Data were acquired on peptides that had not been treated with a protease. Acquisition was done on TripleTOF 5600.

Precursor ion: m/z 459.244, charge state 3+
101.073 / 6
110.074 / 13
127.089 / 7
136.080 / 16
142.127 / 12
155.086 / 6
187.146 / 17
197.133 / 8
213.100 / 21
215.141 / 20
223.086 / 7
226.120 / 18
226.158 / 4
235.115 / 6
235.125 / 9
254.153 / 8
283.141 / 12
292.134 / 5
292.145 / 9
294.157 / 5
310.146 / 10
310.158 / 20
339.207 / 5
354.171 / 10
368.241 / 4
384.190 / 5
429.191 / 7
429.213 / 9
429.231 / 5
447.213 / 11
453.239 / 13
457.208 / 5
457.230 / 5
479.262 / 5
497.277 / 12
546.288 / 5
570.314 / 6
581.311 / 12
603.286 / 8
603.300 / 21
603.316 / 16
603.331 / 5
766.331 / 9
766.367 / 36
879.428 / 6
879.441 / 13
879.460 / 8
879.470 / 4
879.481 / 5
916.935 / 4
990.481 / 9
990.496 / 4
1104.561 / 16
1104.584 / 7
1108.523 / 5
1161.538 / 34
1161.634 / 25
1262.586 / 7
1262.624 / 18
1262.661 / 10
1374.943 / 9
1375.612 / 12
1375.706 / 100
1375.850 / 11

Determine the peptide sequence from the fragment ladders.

Neutral precursor mass: 1374.710 Da, from m/z 459.244 at charge 3+.

The y series is read from the C-terminus and starts from water plus a proton (19.018):
y2 213.100: +194.082 = a gap that fits G + H (order open)
y3 310.146: +97.046 = P
y4 447.213: +137.067 = H
y5 546.288: +99.075 = V
y6 603.300: +57.012 = G
y7 766.367: +163.067 = Y
y8 879.441: +113.074 = L/I
y10 1104.561: +225.120 = a gap that fits P + Q (order open)
y12 1262.624: +158.063 = a gap that fits A + S, or G + T (order open)
What remains between the final y ion and the whole peptide (MH+)? 113.09 = L/I

b series, N-terminal end first, starting from the mass of a proton (1.007):
b2 215.141: +214.134 = a gap that fits L/I + T (order open)
b? 497.277: +282.136 = a gap, left open

The complement of y 1262.624 lies 101.04 from b 215.141: T
The complement of y 1104.561 lies 57.02 from b 215.141: G

Partial sequence: LTG[225.120]LYGVHP[194.082]. Each L may be isoleucine.

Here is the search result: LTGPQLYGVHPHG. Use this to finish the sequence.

PQ accounts for the 225.120 gap (calc. 225.111).
HG accounts for the 194.082 gap (calc. 194.080).
Peptide mass: 1374.704 Da (calculated).

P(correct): 99%
Peaks accounted for: Imm-Q (101.07) | Imm-H (110.07) | a2 (187.15) | b2-H2O (197.13) | y2 (213.10) | b2 (215.14) | b3-H2O (254.15) | GPQ internal (283.14) | y3-H2O (292.15) | GVH internal (294.16) | y3 (310.15) | PQL internal (339.21) | TGPQ internal (384.19) | y4 (447.21) | precursor-H2O 3+ (453.24) | b5-H2O (479.26) | b5 (497.28) | y5 (546.29) | y11 2+ (581.31) | y6 (603.30) | y7 (766.37) | y8 (879.44) | y9-NH3 (990.48) | y10 (1104.56) | y12 (1262.62) | precursor (1375.71)